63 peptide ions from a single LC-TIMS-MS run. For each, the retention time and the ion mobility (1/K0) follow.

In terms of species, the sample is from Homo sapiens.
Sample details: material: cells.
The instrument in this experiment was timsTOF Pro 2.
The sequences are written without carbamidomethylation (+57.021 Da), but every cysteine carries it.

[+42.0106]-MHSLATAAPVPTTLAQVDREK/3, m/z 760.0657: 85.5 min, 1/K0 1.040
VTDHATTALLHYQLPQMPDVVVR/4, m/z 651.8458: 94.2 min, 1/K0 0.937
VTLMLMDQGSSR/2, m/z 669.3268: 73.4 min, 1/K0 0.933
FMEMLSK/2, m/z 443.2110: 60.9 min, 1/K0 0.781
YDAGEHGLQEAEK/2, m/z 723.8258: 39.0 min, 1/K0 0.966
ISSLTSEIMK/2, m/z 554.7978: 65.3 min, 1/K0 0.849
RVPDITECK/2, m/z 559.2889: 38.4 min, 1/K0 0.849
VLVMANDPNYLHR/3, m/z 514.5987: 62.8 min, 1/K0 0.782
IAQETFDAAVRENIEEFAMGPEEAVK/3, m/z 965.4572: 104.2 min, 1/K0 1.018
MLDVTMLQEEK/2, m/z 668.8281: 78.7 min, 1/K0 0.947
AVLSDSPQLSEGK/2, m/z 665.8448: 52.6 min, 1/K0 0.923
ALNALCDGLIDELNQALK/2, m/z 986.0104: 109.9 min, 1/K0 1.151
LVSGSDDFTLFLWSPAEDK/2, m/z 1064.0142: 109.5 min, 1/K0 1.195
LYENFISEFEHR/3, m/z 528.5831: 90.0 min, 1/K0 0.805
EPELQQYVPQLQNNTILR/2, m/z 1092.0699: 96.4 min, 1/K0 1.186
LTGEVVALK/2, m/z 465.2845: 53.6 min, 1/K0 0.787
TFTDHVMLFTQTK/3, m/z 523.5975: 77.7 min, 1/K0 0.762
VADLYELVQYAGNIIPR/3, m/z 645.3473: 114.1 min, 1/K0 0.885
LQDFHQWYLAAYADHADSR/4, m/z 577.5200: 86.2 min, 1/K0 0.859
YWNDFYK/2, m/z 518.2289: 68.8 min, 1/K0 0.847
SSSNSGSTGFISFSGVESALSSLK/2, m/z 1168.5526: 109.1 min, 1/K0 1.239
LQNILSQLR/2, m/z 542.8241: 76.8 min, 1/K0 0.872
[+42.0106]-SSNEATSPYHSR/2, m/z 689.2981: 52.3 min, 1/K0 0.961
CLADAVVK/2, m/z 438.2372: 46.5 min, 1/K0 0.796
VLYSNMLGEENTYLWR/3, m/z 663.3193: 98.9 min, 1/K0 0.917
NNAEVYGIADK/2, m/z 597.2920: 47.4 min, 1/K0 0.876
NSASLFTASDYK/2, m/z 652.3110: 62.0 min, 1/K0 0.914
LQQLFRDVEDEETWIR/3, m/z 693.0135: 94.7 min, 1/K0 0.839
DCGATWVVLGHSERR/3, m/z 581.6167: 57.4 min, 1/K0 0.833
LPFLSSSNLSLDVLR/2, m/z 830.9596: 106.3 min, 1/K0 1.070
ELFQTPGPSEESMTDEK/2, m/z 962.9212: 73.2 min, 1/K0 1.101
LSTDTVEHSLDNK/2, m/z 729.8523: 51.2 min, 1/K0 1.011
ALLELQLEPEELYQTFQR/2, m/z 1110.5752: 109.6 min, 1/K0 1.224
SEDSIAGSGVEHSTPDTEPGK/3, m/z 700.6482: 45.9 min, 1/K0 0.834
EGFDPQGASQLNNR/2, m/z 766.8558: 54.7 min, 1/K0 0.988
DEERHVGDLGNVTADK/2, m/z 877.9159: 44.1 min, 1/K0 1.064
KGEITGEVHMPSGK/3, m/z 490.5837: 42.4 min, 1/K0 0.777
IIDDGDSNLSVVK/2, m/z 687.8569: 62.4 min, 1/K0 0.942
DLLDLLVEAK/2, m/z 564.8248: 108.3 min, 1/K0 0.896
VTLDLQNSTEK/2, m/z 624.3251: 52.1 min, 1/K0 0.913
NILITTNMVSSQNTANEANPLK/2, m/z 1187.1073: 87.6 min, 1/K0 1.266
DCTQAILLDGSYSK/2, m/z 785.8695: 74.4 min, 1/K0 1.002
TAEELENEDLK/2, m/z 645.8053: 48.0 min, 1/K0 0.917
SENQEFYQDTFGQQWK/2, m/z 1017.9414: 84.9 min, 1/K0 1.126
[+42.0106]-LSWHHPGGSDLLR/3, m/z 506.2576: 36.7 min, 1/K0 0.795
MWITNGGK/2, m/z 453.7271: 48.5 min, 1/K0 0.785
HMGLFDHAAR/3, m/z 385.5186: 42.7 min, 1/K0 0.725
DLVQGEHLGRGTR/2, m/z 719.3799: 51.0 min, 1/K0 1.004
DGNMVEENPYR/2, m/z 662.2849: 51.3 min, 1/K0 0.892
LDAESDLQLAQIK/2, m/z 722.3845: 79.7 min, 1/K0 0.977
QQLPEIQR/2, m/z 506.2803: 47.2 min, 1/K0 0.826
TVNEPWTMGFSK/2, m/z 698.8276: 81.1 min, 1/K0 0.935
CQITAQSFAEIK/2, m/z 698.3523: 46.0 min, 1/K0 0.953
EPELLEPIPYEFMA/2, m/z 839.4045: 113.6 min, 1/K0 1.031
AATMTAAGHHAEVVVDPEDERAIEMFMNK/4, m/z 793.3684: 89.0 min, 1/K0 1.008
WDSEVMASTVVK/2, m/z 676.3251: 72.2 min, 1/K0 0.951
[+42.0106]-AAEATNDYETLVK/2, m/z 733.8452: 65.7 min, 1/K0 1.014
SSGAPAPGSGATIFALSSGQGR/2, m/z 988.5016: 78.8 min, 1/K0 1.110
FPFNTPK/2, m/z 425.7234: 57.0 min, 1/K0 0.779
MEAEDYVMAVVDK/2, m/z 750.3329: 93.2 min, 1/K0 1.003
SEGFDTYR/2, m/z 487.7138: 43.1 min, 1/K0 0.809
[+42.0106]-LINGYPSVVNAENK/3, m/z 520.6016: 67.4 min, 1/K0 0.758
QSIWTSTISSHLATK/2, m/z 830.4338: 73.7 min, 1/K0 1.103